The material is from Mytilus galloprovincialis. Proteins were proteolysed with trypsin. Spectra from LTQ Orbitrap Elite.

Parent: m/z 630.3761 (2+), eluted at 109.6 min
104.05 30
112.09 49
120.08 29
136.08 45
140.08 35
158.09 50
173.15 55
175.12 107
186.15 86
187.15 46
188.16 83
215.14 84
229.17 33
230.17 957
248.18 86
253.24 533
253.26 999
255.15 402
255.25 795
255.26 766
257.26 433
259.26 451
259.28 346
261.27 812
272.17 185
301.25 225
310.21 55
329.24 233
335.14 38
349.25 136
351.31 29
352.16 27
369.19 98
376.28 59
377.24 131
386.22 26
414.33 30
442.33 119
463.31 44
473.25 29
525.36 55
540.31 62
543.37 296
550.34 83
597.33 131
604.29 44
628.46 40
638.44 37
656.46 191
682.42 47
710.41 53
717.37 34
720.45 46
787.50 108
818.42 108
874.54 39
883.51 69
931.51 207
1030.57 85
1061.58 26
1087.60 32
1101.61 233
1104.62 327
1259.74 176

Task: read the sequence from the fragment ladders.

The neutral mass calculated from the precursor m/z 630.3761 and charge 2+ is 1258.738 Da.

y series | from C-terminus | start H2O + H+ (19.018):
y1 175.12: +156.10 = R
y2 272.17: +97.05 = P
y3 386.22: +114.05 = N
y4 473.25: +87.03 = S
y5 604.29: +131.04 = M
y6 717.37: +113.08 = L/I
y7 818.42: +101.05 = T
y8 931.51: +113.09 = L/I
From the final y ion to the whole peptide (MH+): 328.23 = V with the terminal +229.16

b series from the N-terminal end, starting value H+ (1.007):
b1 329.24: +328.23 = V with the terminal +229.16
b2 442.33: +113.09 = L/I
b3 543.37: +101.04 = T
b4 656.46: +113.09 = L/I
b5 787.50: +131.04 = M
b6 874.54: +87.04 = S
Step from the last b ion to MH+ less water: 367.19 = an unread stretch

The peptide comes out as [TMT6plex]-VITIMSNPR, calculated mass 1258.727 Da. Caveat: nothing in these steps tells L from I.

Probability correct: 0.99
Interpreted peaks: 104.05 -> imm. M, 112.09 -> imm. R-NH3, 158.09 -> y1-NH3, 175.12 -> y1, 230.17 -> cleaved tag, 255.15 -> y2-NH3, 272.17 -> y2, 301.25 -> a1, 329.24 -> b1, 369.19 -> y3-NH3, 386.22 -> y3, 414.33 -> a2, 442.33 -> b2, 473.25 -> y4, 525.36 -> b3-H2O, 543.37 -> b3, 604.29 -> y5, 628.46 -> a4, 638.44 -> b4-H2O, 656.46 -> b4, 717.37 -> y6, 787.50 -> b5, 818.42 -> y7, 874.54 -> b6, 931.51 -> y8, 1259.74 -> precursor